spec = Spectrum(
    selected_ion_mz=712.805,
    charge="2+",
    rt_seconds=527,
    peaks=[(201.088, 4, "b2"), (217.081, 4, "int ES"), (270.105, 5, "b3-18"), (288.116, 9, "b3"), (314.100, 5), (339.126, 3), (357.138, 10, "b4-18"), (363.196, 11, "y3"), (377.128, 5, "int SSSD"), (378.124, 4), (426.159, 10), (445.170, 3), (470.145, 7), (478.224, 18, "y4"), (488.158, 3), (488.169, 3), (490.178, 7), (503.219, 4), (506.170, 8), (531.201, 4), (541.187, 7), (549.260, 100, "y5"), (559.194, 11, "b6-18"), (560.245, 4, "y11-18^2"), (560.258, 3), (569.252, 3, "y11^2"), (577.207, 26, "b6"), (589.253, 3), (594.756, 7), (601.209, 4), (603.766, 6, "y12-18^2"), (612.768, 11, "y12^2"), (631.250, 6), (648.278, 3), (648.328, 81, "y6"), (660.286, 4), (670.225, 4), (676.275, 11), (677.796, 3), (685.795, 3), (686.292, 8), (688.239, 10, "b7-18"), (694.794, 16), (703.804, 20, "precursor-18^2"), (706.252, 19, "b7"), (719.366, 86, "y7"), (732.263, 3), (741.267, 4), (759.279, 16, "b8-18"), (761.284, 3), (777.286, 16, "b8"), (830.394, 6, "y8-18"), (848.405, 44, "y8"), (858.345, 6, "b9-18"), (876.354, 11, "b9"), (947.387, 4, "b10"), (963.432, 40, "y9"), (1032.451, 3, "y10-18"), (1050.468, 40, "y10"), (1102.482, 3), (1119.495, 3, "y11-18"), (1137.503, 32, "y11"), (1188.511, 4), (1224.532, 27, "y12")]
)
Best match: AESSSDEAVADTSR (0.99)
Mods: none | Monoisotopic mass: 1423.6063 Da | Share of listed intensity explained: 81% | Backbone bonds with an ion: 10 of 13 | Protein match: Laminin subunit alpha-4 (LAMA4, Q16363) | Protein positions: 683-696

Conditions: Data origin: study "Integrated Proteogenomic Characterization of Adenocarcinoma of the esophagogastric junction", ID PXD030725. Derived from Homo sapiens. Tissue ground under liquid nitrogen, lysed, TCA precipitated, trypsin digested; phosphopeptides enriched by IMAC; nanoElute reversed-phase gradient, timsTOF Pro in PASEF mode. Conditions of this sample: material: esophagogastric junction tissue. Protein cleavage by trypsin.